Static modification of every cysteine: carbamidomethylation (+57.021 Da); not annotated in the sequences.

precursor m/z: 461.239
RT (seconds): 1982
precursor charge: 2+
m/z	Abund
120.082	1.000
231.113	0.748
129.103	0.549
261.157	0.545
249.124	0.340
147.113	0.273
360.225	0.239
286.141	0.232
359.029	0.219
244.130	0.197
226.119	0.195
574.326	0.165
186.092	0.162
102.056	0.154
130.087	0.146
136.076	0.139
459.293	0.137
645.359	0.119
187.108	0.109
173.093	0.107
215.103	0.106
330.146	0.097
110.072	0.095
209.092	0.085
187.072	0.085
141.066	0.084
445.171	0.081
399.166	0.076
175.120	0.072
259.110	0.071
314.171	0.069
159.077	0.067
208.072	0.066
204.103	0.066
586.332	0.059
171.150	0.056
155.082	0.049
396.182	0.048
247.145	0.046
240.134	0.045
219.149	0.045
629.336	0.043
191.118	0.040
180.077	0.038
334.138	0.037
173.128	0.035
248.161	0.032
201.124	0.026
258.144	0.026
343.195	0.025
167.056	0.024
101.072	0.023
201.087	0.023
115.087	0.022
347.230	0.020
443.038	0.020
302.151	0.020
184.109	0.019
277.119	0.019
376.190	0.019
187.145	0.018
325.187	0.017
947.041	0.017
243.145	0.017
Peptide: EFADVVNK
Confidence in the match: 99%
Modified residues: none
Molecular formula: C41H64N10O14
Monoisotopic mass: 920.4603 Da
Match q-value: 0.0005
Source protein: Serine hydroxymethyltransferase (glyA, A0A0B7GS79)
Measured neutral mass: 920.463 Da
Order not fixed by the main ion series: E1-F2
Fragment assignments: 147.113 y1, 261.157 y2, 360.225 y3, 459.293 y4, 574.326 y5, 645.359 y6, 277.119 b2, 129.103 y1-18, 130.087 y1-17, 243.145 y2-18, 244.130 y2-17, 343.195 y3-17, 259.110 b2-18, 330.146 b3-18, 445.171 b4-18, 102.056 a1, 249.124 a2, 159.077 internal-AD-28, 187.072 internal-AD, 187.108 internal-DV-28, 215.103 internal-DV, 286.141 internal-ADV, 314.171 internal-DVV, 334.138 internal-FAD, 120.082 imm(F)

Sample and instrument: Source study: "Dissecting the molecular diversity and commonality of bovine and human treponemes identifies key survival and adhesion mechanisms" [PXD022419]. Recorded for this sample: material: cell pellet. Proteins were proteolysed with trypsin. Instrument for these spectra: Q Exactive.